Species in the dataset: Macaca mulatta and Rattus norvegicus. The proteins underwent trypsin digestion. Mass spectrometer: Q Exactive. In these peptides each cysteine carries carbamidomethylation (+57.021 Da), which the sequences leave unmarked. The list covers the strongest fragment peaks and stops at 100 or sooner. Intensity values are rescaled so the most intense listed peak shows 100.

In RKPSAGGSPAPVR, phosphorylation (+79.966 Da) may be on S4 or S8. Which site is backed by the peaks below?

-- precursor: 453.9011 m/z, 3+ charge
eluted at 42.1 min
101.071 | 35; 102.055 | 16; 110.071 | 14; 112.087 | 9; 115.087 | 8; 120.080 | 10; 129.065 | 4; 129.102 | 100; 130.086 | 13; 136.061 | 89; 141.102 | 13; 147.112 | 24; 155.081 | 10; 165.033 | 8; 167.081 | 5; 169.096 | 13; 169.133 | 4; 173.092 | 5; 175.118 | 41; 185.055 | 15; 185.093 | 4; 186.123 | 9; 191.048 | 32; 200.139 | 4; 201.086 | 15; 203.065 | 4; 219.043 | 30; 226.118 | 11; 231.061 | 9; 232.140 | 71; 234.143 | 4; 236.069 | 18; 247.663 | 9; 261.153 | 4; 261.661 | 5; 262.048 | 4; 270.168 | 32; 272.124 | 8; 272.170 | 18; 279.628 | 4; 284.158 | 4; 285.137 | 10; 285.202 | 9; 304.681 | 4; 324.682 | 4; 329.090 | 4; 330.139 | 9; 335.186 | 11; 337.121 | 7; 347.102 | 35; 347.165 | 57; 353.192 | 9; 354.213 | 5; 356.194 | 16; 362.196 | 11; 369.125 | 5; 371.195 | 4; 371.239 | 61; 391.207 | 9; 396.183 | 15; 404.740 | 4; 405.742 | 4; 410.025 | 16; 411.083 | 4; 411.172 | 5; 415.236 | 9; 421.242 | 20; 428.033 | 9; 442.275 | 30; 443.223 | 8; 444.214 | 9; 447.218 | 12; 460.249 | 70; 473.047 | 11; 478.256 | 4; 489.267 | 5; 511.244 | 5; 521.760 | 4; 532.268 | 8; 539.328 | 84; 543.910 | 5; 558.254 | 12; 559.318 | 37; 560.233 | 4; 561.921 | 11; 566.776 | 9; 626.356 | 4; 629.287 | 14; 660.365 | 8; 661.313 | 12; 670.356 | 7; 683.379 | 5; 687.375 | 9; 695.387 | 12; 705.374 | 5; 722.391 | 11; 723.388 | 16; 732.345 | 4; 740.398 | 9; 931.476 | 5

Putting the modification on S4 matches y6 at 626.356, y7 at 683.379 and y8 at 740.398; putting it on S8 does not. Modification site S4, peptide RKPS(ph)AGGSPAPVR.

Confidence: 98%
Fragment assignments:
ion	m/z
Imm-R-NH3	112.09
y1	175.12
y3^2	186.12
b5-H3PO4^2	261.66
y5^2	270.17
b2	285.20
y6-H2O^2	304.68
y3-NH3	354.21
b8-H3PO4^2	362.20
y3	371.24
prec-H3PO4^3	421.24
y4	442.28
y5	539.33
y6	626.36
y7	683.38
y8-H2O	722.39
b8-H3PO4	723.39
y8	740.40
Probably co-isolated: KDDAQAAEAEANK, charge 3, m/z 454.22; its peaks: y1 147.11, y2 261.15, y5 532.27, b5 558.25, b6 629.29, y6 661.31, y7 732.35